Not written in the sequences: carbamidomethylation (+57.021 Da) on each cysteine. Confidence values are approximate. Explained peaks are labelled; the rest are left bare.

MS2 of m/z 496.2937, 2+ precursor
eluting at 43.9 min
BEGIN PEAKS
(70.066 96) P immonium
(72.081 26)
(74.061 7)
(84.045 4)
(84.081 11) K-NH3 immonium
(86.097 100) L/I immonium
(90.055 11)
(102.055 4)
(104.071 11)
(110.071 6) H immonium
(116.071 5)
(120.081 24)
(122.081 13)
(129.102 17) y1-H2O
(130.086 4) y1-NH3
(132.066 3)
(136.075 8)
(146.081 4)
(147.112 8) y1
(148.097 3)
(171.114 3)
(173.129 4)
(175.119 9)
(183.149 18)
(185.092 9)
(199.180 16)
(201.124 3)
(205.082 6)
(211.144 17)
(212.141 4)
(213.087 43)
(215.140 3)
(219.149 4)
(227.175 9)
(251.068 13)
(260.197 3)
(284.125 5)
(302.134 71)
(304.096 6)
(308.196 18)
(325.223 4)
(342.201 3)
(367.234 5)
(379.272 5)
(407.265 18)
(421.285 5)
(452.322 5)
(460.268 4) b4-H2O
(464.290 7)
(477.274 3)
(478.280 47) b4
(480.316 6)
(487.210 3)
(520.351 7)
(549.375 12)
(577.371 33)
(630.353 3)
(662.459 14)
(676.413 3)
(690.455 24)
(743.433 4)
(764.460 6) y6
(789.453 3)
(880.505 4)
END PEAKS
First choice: NILHPRNK
Reliability: 85%
Molecular formula: C43H74N16O11 | Error: +0.6 ppm | Share of listed intensity explained: 35% | Cleavages seen: 3 of 7 | Protein match: SCP domain-containing protein (pdam_00009790, A0A3M6UZQ9) | Protein positions: 963-970 | Order not shown by the fragments: N1-I2, L3-H4, P5-N7

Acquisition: Sampled organism(s): Pocillopora acuta. Pools of 10 larvae extracted with TFA and neutralised with Tris, reduced (TCEP), alkylated (chloroacetamide), trypsin-digested and C18-desalted. NanoLC on CSH C18 with a 45 min gradient, Q Exactive HF, positive ESI, Top20 DDA. Digestion protease: trypsin. Precursors were fragmented using HCD; instrument: Q Exactive HF.